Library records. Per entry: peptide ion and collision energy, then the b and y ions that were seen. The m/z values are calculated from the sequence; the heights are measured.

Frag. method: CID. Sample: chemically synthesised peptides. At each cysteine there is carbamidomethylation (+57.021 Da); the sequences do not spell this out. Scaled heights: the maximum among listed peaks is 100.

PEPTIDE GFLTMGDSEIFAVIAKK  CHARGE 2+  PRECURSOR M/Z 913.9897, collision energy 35
(318.181,4.0) b(3)
(346.245,14.0) y(3)
(419.229,17.0) b(4)
(445.297,5.0) y(8)²⁺
(459.329,31.0) y(4)
(550.269,6.0) b(5)
(553.334,3.0) y(10)²⁺
(558.397,23.0) y(5)
(607.291,1.0) b(6)
(610.848,1.0) y(11)²⁺
(629.434,19.0) y(6)
(639.359,7.0) y(12)²⁺
(704.879,22.0) y(13)²⁺
(722.318,9.0) b(7)
(755.403,33.0) y(14)²⁺
(776.503,33.0) y(7)
(809.350,7.0) b(8)
(811.945,30.0) y(15)²⁺
(840.937,5.0) b(16)²⁺
(885.479,38.0) y(16)²⁺
(889.587,23.0) y(8)
(938.392,6.0) b(9)
(1018.630,19.0) y(9)
(1051.476,9.0) b(10)
(1105.662,46.0) y(10)
(1198.545,5.0) b(11)
(1220.688,23.0) y(11)
(1269.582,7.0) b(12)
(1277.710,100.0) y(12)
(1368.650,11.0) b(13)
(1408.750,34.0) y(13)
(1481.734,8.0) b(14)
(1509.798,24.0) y(14)
(1552.772,5.0) b(15)
(1680.867,2.0) b(16)

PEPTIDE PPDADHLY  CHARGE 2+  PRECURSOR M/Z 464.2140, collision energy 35
(182.081,17.0) y(1)
(295.165,27.0) y(2)
(310.140,5.0) b(3)
(317.135,52.0) b(6)²⁺
(367.161,2.0) y(6)²⁺
(373.677,100.0) b(7)²⁺
(381.177,1.0) b(4)
(415.688,23.0) y(7)²⁺
(432.224,11.0) y(3)
(496.204,6.0) b(5)
(547.251,1.0) y(4)
(618.288,5.0) y(5)
(633.263,95.0) b(6)
(733.315,3.0) y(6)
(746.347,18.0) b(7)
(830.368,13.0) y(7)

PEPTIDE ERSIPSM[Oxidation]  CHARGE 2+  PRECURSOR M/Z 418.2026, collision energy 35
(166.053,14.0) y(1)
(253.085,6.0) y(2)
(286.151,3.0) b(2)
(292.164,3.0) b(5)²⁺
(335.680,4.0) b(6)²⁺
(350.138,100.0) y(3)
(486.267,96.0) b(4)
(550.254,1.0) y(5)
(583.320,5.0) b(5)
(670.352,16.0) b(6)

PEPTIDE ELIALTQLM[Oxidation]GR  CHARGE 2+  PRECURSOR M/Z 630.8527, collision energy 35
(232.140,13.0) y(2)
(243.134,11.0) b(2)
(310.663,2.0) y(5)²⁺
(356.218,11.0) b(3)
(361.187,2.0) y(6)²⁺
(379.176,21.0) y(3)
(417.729,3.0) y(7)²⁺
(427.255,23.0) b(4)
(453.247,5.0) y(8)²⁺
(492.260,37.0) y(4)
(509.789,21.0) y(9)²⁺
(540.339,27.0) b(5)
(566.331,9.0) y(10)²⁺
(620.318,18.0) y(5)
(641.387,5.0) b(6)
(721.366,100.0) y(6)
(769.445,15.0) b(7)
(834.450,44.0) y(7)
(882.529,12.0) b(8)
(905.487,53.0) y(8)
(1018.571,9.0) y(9)
(1029.565,16.0) b(9)
(1086.586,2.0) b(10)

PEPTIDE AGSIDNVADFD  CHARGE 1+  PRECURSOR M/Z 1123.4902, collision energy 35
(444.209,2.0) b(5)
(467.177,1.0) y(4)
(558.252,2.0) b(6)
(566.246,2.0) y(5)
(657.320,26.0) b(7)
(680.289,10.0) y(6)
(728.357,15.0) b(8)
(795.316,5.0) y(7)
(843.384,55.0) b(9)
(908.400,5.0) y(8)
(990.453,100.0) b(10)
(995.432,4.0) y(9)
(1052.453,2.0) y(10)

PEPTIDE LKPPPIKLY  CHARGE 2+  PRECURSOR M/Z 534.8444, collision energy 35
(182.081,2.0) y(1)
(242.186,26.0) b(2)
(295.165,2.0) y(2)
(339.239,2.0) b(3)
(365.729,2.0) y(6)²⁺
(414.255,95.0) y(7)²⁺
(444.307,7.0) b(8)²⁺
(478.302,2.0) y(8)²⁺
(633.397,2.0) y(5)
(646.429,1.0) b(6)
(730.450,4.0) y(6)
(774.524,1.0) b(7)
(827.503,100.0) y(7)
(887.608,2.0) b(8)

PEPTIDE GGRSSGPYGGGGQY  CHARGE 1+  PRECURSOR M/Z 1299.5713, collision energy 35
(445.215,9.5) b(5)
(502.237,9.5) b(6)
(538.226,14.3) y(6)
(599.290,4.8) b(7)
(762.353,14.3) b(8)
(798.342,52.4) y(8)
(819.374,19.0) b(9)
(855.363,42.8) y(9)
(876.396,14.3) b(10)
(933.417,14.3) b(11)
(942.395,14.3) y(10)
(990.439,38.1) b(12)
(1029.427,14.3) y(11)
(1118.497,100.0) b(13)
(1185.528,47.6) y(12)
(1242.550,9.5) y(13)